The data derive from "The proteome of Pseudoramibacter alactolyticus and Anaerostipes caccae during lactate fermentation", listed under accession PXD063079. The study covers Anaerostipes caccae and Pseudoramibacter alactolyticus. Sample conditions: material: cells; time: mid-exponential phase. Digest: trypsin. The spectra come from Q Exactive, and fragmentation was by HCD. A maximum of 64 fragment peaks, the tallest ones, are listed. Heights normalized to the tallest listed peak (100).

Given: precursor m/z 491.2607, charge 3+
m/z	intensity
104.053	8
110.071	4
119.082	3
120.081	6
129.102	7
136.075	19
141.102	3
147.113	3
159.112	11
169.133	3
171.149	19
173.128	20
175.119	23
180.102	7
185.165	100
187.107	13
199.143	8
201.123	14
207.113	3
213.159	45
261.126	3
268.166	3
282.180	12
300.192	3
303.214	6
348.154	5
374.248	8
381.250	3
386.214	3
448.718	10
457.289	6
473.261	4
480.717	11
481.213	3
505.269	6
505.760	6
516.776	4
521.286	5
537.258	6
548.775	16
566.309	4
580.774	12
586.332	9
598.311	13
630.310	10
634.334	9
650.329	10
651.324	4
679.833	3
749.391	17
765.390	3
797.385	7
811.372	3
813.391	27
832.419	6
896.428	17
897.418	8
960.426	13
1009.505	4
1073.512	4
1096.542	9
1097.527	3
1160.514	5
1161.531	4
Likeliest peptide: IVVSLM(ox)YEM(ox)AKR (99%)
Mods: oxidation on M6 and oxidation on M9
Chemical formula: C64H110N16O19S2
Order not fixed by the main ion series: I1-V2
Assignments: imm M (104.05) | imm Y (136.08) | internal VS-CO (159.11) | internal VV-CO (171.15) | internal SL-CO (173.13) | y1 (175.12) | a2 (185.17) | internal VS (187.11) | internal VV (199.14) | internal SL (201.12) | b2 (213.16) | internal LM(ox) (261.13) | internal VSL-H2O (282.18) | internal VSL (300.19) | y2 (303.21) | y3 (374.25) | b4-H2O (381.25) | y7-CH4SO++ (448.72) | y4-CH4SO (457.29) | y7++ (480.72) | y4 (521.29) | y8++ (537.26) | y9-CH4SO++ (548.78) | y9++ (580.77) | y5-CH4SO (586.33) | y10-CH4SO++ (598.31) | y10++ (630.31) | y5 (650.33) | y6-CH4SO (749.39) | y6 (813.39) | y7-CH4SO (896.43) | y7 (960.43) | y8 (1073.51) | y9-CH4SO (1096.54)